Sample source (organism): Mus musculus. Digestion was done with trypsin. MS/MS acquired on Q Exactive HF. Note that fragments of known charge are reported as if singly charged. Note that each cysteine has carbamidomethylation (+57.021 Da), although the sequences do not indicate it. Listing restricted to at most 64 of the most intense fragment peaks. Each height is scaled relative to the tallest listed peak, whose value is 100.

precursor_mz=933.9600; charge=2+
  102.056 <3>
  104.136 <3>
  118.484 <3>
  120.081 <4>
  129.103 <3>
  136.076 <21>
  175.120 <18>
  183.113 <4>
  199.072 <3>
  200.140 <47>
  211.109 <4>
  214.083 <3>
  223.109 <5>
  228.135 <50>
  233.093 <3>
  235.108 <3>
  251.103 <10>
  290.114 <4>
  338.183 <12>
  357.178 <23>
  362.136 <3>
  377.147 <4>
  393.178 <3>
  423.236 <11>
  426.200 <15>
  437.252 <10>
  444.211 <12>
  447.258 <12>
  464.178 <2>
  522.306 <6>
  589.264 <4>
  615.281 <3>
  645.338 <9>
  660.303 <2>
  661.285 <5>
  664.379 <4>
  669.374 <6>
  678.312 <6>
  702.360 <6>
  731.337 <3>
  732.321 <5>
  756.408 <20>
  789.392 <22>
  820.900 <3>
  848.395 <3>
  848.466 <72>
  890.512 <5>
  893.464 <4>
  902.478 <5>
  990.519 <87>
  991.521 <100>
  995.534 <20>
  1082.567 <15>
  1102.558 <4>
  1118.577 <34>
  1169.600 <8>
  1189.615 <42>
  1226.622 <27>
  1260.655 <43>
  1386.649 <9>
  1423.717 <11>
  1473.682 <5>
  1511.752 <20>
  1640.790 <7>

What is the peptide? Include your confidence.
NLESYAAQPHSFVFTR
Reliability: very strong, 99%
Next best: none

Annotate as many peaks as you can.
175.120 [y1]; 423.236 [y3]; 522.306 [y4]; 669.374 [y5]; 756.408 [y6]; 893.464 [y7]; 990.519 [y8]; 1118.577 [y9]; 1189.615 [y10]; 1260.655 [y11]; 1423.717 [y12]; 228.135 [b2]; 357.178 [b3]; 444.211 [b4]; 678.312 [b6]; 211.109 [b2-17]; 426.200 [b4-18]; 589.264 [b5-18]; 660.303 [b6-18]; 661.285 [b6-17]; 731.337 [b7-18]; 732.321 [b7-17]; 200.140 [a2]; 223.109 [int(SY-28)]; 233.093 [int(SY-18)]; 235.108 [int(YA)]; 251.103 [int(SY)]; 393.178 [int(SYAA)]; 102.056 [immonium E]; 120.081 [immonium F]; 136.076 [immonium Y]; 991.521 [y8 iso1]

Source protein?
Suppressor of SWI4 1 homolog (Ppan, Q91YU8), residues 21 to 36.

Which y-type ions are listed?
y1, y3, y4, y5, y6, y7, y8, y9, y10, y11 and y12.

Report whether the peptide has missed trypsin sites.
No.